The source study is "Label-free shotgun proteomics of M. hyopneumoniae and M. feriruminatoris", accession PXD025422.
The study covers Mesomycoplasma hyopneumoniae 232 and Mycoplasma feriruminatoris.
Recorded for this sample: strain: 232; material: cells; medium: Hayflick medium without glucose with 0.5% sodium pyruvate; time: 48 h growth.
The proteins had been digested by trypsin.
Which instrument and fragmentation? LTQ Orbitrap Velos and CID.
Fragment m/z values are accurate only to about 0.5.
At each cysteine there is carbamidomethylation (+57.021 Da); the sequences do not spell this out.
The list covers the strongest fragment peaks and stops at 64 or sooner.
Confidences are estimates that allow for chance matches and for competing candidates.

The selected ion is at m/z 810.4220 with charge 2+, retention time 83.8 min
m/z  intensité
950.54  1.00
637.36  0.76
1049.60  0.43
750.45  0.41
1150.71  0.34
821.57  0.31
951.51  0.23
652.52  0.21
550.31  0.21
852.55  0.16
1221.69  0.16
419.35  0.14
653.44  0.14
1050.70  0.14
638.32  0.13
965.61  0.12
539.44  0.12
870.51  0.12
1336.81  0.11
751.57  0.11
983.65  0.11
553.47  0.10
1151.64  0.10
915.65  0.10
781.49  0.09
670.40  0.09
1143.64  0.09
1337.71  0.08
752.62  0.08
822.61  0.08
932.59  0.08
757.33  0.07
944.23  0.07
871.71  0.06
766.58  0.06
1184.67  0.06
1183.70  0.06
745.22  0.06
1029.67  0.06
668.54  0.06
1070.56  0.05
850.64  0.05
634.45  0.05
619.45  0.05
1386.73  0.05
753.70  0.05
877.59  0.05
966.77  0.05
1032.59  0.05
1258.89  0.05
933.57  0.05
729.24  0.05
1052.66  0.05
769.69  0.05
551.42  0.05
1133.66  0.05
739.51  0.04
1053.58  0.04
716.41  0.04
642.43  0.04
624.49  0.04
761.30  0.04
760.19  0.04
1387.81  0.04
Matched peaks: y4 (419.35), y5 +M (550.31), y6 +S (637.36), y7 +L (750.45), y8 +A (821.57), y9 +E (950.54), y10 +V (1049.60), y11 +T (1150.71), y12 +A (1221.69), y13 +D (1336.81), b7 (670.40), b9 +EA (870.51), b10 +L (983.65), b11 +S (1070.56), b14 +MGQ (1386.73), y6-H2O (619.45), y9-H2O (932.59), y10-NH3 (1032.59), y11-NH3 (1133.66), b6-H2O (553.47), b7-H2O (652.52), b8-H2O (781.49), b9-H2O (852.55), b10-H2O (965.61), b11-H2O (1052.66), b12-H2O (1183.70), a7 (642.43), y5 13C (551.42), y6 13C (638.32), y7 13C (751.57), y8 13C (822.61), b9 13C (871.71), y9 13C (951.51), b10-H2O 13C (966.77), y10 13C (1050.70), y11 13C (1151.64), y13 13C (1337.71), b14 13C (1387.81)
Top hit: LGIDATVEALSMGQSK
Confidence in the match: 0.99
Modified residues: none
Chemical formula: C68H118N18O25S
Monoisotopic mass: 1618.8236 Da
Bonds covered: 11 of 15
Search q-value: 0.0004
Source protein: Pentitol phosphotransferase enzyme II, B component (sgaB, Q600R7)
Termini: one end was not made by the enzyme